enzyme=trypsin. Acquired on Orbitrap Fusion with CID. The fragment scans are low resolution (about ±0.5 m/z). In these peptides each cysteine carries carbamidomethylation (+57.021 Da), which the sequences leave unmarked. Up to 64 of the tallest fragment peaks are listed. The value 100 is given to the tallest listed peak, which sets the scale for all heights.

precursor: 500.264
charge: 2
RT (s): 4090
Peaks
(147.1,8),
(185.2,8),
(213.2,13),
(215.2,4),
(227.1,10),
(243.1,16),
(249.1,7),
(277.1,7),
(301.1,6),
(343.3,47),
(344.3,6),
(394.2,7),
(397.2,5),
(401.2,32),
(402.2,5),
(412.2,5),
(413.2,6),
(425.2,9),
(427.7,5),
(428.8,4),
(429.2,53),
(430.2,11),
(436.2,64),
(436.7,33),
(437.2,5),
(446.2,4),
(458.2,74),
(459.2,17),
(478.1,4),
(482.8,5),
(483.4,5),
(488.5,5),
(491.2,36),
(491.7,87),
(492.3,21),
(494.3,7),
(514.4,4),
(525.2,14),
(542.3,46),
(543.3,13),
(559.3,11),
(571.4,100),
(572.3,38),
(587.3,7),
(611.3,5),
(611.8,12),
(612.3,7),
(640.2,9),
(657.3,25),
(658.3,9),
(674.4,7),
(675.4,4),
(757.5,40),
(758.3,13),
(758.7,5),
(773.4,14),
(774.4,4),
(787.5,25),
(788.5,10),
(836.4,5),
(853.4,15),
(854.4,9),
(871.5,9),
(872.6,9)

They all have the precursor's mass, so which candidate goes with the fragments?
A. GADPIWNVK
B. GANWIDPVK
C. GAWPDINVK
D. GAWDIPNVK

B, sequence GANWIDPVK.

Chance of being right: 0.99
Fragment matches: 147.1 is y1, 343.3 is y3, 458.2 is y4, 571.4 is y5, 757.5 is y6, 871.5 is y7, 436.2 is y7(2+), 243.1 is b3, 429.2 is b4, 542.3 is b5, 657.3 is b6, 853.4 is b8, 412.2 is b4-NH3, 525.2 is b5-NH3, 640.2 is b6-NH3, 836.4 is b8-NH3, 215.2 is a3, 514.4 is a5, 491.7 is parent-H2O(2+), 430.2 is b4+i, 459.2 is y4+i, 543.3 is b5+i, 572.3 is y5+i, 658.3 is b6+i, 758.3 is y6+i, 854.4 is b8+i